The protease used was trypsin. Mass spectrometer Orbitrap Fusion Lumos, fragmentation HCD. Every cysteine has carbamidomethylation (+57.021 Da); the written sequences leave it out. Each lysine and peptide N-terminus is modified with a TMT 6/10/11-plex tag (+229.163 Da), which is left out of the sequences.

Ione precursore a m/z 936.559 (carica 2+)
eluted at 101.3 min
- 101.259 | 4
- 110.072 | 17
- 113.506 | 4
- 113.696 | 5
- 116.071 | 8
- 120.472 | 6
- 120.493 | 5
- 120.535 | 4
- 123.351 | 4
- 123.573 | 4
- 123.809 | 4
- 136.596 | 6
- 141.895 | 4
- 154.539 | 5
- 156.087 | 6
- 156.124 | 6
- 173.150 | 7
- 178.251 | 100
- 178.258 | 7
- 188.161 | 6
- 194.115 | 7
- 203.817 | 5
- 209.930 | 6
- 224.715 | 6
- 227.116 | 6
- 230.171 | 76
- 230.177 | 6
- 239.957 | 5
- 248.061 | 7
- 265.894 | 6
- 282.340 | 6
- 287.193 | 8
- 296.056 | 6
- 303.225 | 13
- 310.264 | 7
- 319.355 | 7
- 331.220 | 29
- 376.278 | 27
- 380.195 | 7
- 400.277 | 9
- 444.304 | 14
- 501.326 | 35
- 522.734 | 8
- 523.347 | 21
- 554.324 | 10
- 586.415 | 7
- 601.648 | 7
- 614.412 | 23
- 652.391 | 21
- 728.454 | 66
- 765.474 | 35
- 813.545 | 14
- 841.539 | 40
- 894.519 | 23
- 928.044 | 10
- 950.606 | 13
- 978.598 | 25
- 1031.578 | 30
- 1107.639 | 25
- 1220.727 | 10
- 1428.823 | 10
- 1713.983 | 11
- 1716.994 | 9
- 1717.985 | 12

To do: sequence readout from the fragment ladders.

Precursor record: m/z 936.559 | charge 2+ | neutral mass 1871.103 Da.

Here is the y series, read from the C-terminus and starting from water plus a proton (19.018):
y1 376.278: +357.260 = K(+229.16)
y2 523.347: +147.069 = F
y3 652.391: +129.044 = E
y4 765.474: +113.083 = L/I
y5 894.519: +129.045 = E
y6 1031.578: +137.059 = H
y(n) 1428.823: +397.245 = a gap that this step does not resolve
Last y ion to whole peptide (MH+): 443.29 = a gap that could be L/I + T, after taking off the terminal +229.16

b ions, from the N-terminus, starting at a proton (1.007):
b1 331.220: +330.213 = T with the terminal +229.16
b2 444.304: +113.084 = L/I
b3 501.326: +57.022 = G
b4 614.412: +113.086 = L/I
b5 728.454: +114.042 = N
b6 841.539: +113.085 = L/I
b7 978.598: +137.059 = H
b8 1107.639: +129.041 = E
b9 1220.727: +113.088 = L/I
Subtracting water and the last b ion from MH+: 633.37 = a gap that this step does not resolve

Matched to TIGLNLHELEFK, 1871.092 Da calc. The steps do not tell L from I, so the letters chosen there are not shown by the ladders.

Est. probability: 99%
Assignments: [(376.278, "y1"), (523.347, "y2"), (652.391, "y3"), (765.474, "y4"), (894.519, "y5"), (1031.578, "y6"), (1428.823, "y10"), (331.220, "b1"), (444.304, "b2"), (501.326, "b3"), (614.412, "b4"), (728.454, "b5"), (841.539, "b6"), (978.598, "b7"), (1107.639, "b8"), (554.324, "b8++"), (1220.727, "b9"), (303.225, "a1"), (586.415, "a4"), (813.545, "a6"), (950.606, "a7"), (928.044, "precursor-NH3++"), (380.195, "int(LHE)"), (110.072, "imm. H"), (230.171, "cleaved tag")]